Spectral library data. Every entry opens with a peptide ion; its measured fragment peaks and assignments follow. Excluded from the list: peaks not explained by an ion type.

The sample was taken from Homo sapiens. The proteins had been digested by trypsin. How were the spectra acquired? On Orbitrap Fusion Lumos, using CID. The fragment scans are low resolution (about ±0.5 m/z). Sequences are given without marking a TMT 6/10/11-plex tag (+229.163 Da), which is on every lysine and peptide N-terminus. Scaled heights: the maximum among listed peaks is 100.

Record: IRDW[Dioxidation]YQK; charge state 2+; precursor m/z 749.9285
376.3 24 y1
499.4 12 b2
597.4 16 b3-17
614.4 80 b3
615.3 10 b3 isotope
667.4 89 y3
668.5 20 y3 isotope
741.3 100 prec-18(2+)
832.4 90 b4
833.6 10 b4 isotope
867.5 9 y4-18
885.5 93 y4
886.4 11 y4 isotope
1000.6 33 y5
1095.6 11 a6
1123.6 22 b6
Certainty: 0.90

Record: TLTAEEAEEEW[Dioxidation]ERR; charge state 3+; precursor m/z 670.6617
230.5 35 y3(2+)
331.2 33 y2 or b1
339.7 20 y4(2+)
404.3 23 y5(2+)
437.8 15 b6(2+)
443.2 19 y3-17
460.3 24 y3
468.9 41 y6(2+)
528.7 20 b8-18(2+)
533.3 14 y7(2+)
545.3 28 b3
568.9 87 y8(2+)
602.8 12 b9(2+)
616.3 52 b4
624.4 26 y9-18(2+)
633.3 52 y9(2+)
664.7 42 prec-18(3+)
745.4 70 b5
746.4 13 b5 isotope
783.9 25 y12(2+)
790.3 12 y5-17
840.4 29 y13(2+) or b12(2+)
874.4 69 b6
875.3 17 b6 isotope
909.5 13 b13-18(2+)
918.4 100 b13(2+)
945.5 33 b7
1074.5 53 b8
1203.6 26 b9
1332.5 37 b10
1550.6 31 b11
1679.7 23 y13 or b12
Certainty: 0.90